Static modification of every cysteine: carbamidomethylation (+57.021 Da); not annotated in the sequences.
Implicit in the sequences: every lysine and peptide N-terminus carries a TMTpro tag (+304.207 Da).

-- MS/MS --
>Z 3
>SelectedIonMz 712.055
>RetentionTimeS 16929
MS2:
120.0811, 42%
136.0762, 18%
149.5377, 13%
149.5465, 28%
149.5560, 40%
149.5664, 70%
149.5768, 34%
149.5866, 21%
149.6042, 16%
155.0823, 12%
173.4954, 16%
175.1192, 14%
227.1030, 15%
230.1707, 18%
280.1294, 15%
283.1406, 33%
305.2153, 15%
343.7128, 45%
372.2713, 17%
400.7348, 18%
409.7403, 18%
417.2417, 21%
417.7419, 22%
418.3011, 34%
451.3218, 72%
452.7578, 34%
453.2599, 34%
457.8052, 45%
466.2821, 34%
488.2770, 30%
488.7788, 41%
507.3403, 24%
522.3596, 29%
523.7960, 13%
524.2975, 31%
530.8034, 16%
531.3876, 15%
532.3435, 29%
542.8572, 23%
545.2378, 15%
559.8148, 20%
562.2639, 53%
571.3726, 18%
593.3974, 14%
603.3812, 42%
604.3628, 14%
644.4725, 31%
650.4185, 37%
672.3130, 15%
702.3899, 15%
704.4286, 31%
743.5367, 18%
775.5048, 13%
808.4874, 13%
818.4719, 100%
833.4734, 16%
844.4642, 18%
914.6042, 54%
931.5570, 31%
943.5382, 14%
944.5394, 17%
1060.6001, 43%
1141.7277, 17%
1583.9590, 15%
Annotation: 280.1294 (y2 +NF) | 562.2639 (y5 +PGQ) | 418.3011 (b1 +L) | 532.3435 (b2 +N) | 603.3812 (b3 +A) | 704.4286 (b4 +T) | 818.4719 (b5 +N) | 931.5570 (b6 +I) | 1060.6001 (b7 +E) | 545.2378 (y5-NH3) | 283.1406 (QPG internal) | 120.0811 (imm. F) | 305.2153 (whole tag)
Proposed peptides: {"LNATNIELATVQPGQNF": 0.99}
Modified residues: only the fixed ones
Chemical formula: C88[13C]7H153N23[15N]2O30
Theoretical neutral mass: 2133.1391 Da
Bond coverage: 9 of 16
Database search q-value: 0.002
From protein: Proteasome subunit alpha type-5 (Psma5, Q9Z2U1)
Species: Mus musculus
Measured neutral mass: 2133.143 Da
Peptide ends: one end was not made by the enzyme

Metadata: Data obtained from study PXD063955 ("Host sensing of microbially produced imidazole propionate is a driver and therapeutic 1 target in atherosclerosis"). Material from Mus musculus was analysed. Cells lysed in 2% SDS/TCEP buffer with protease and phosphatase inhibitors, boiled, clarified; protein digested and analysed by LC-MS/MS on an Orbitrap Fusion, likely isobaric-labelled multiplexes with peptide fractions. The digesting enzyme was trypsin. MS2 spectra: HCD, acquired on Orbitrap Fusion.